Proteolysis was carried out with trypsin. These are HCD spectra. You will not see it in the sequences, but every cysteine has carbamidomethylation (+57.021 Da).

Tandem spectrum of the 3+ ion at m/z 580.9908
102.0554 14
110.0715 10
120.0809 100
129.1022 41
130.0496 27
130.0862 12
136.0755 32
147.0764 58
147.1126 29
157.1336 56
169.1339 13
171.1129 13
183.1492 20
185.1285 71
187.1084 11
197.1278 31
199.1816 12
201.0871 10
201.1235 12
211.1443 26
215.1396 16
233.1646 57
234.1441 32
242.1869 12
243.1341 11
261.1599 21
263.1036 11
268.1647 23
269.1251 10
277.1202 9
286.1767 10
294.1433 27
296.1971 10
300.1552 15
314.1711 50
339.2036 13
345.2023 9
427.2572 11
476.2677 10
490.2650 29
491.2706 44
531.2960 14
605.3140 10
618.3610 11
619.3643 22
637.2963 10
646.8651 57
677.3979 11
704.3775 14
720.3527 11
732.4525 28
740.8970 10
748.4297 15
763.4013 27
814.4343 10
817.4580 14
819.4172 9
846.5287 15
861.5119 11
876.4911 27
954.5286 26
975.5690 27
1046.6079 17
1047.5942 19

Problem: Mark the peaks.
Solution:
y1	147.1126
y2	234.1441
y4	476.2677
y5	605.3140
y6	704.3775
y7	817.4580
y8	954.5286
y11(2+)	646.8651
y13(2+)	740.8970
y14(2+)	814.4343
b2	261.1599
y1-H2O	129.1022
y1-NH3	130.0862
a2	233.1646
internal PLQ	339.2036
immonium E	102.0554
immonium H	110.0715
immonium F	120.0809

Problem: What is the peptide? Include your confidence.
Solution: IFSTPLQHIVELESK [very strong]

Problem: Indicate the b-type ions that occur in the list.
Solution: b2.

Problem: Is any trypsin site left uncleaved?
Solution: No missed cleavages.

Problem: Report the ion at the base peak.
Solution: Assignment for m/z 120.0809: immonium F, i.e. the immonium ion of phenylalanine.

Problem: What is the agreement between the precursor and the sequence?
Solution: The m/z should be 580.9892 in theory, so the error is +2.7 ppm.